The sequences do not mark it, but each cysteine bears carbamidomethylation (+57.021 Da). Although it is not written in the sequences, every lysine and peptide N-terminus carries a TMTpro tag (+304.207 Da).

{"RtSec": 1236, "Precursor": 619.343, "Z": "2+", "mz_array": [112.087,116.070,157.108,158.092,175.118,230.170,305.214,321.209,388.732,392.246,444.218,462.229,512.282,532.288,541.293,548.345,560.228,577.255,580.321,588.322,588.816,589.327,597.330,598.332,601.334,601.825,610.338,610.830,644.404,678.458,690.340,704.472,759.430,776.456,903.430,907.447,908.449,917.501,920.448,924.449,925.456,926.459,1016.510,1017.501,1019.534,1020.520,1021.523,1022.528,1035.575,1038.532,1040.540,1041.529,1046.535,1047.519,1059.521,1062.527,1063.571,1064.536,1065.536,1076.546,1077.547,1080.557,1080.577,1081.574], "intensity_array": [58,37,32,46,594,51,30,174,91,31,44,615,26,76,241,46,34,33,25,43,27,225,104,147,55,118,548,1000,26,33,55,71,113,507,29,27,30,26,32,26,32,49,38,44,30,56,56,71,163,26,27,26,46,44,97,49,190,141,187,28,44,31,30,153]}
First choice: SRLDGTER
Confidence: 0.95
Alternative assignments: none
Modifications: only the fixed ones
Molecular formula: C44[13C]7H89N15[15N]2O18
Calculated mass: 1236.6747 Da
Backbone bonds with an ion: 5 of 7
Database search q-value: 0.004
Peaks accounted for:
mz,ion
112.087,immonium R-NH3
157.108,y1-H2O
158.092,y1-NH3
175.118,y1
305.214,intact tag
388.732,b4 2+
392.246,b1
444.218,y4-H2O
462.229,y4
532.288,b7 2+
548.345,b2
560.228,y5-NH3
577.255,y5
610.338,precursor-H2O 2+
610.830,precursor-NH3 2+
644.404,b3-NH3
690.340,y6
759.430,b4-NH3
776.456,b4
917.501,b6-NH3
1035.575,a7
1046.535,b7-NH3
1063.571,b7

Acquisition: Sample: Homo sapiens. Enzymatic digestion was performed using trypsin. The peptide ions were fragmented by HCD; the mass spectrometer was Orbitrap Exploris 480.